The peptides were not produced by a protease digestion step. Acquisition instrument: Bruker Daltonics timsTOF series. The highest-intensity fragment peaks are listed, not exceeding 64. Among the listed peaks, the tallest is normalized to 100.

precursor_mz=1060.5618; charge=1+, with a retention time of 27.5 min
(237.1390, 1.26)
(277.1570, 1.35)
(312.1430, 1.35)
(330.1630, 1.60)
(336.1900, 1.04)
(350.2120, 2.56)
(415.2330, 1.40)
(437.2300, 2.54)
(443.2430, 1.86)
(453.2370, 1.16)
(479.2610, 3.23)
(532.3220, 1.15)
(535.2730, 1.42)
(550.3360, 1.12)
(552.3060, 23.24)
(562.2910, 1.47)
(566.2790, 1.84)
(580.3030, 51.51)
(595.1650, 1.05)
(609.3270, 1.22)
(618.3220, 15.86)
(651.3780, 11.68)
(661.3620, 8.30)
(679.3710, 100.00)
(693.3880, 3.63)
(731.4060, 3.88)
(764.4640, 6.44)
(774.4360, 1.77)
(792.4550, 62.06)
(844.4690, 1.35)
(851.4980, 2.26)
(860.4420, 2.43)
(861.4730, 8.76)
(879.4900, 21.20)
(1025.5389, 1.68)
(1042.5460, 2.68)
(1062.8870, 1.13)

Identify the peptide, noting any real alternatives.
VTELHVISY (prob. 99%)

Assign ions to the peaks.
330.16 -> b3, 350.21 -> int. LHV, 443.24 -> b4, 479.26 -> int. ELHV, 552.31 -> a5, 562.29 -> b5-H2O, 580.30 -> b5, 618.32 -> y5, 651.38 -> a6, 661.36 -> b6-H2O, 679.37 -> b6, 731.41 -> y6, 764.46 -> a7, 774.44 -> b7-H2O, 792.46 -> b7, 851.50 -> a8, 860.44 -> y7, 861.47 -> b8-H2O, 879.49 -> b8, 1042.55 -> parent-H2O

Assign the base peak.
The ion b6 gives the peak at m/z 679.3710; it corresponds to the first 6 residues (VTELHV), charge 1+.

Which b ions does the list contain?
b3, b4, b5, b6, b7 and b8.

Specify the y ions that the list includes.
y5, y6 and y7.

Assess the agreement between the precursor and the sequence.
-5.2 ppm, based on a calculated m/z of 1060.5673.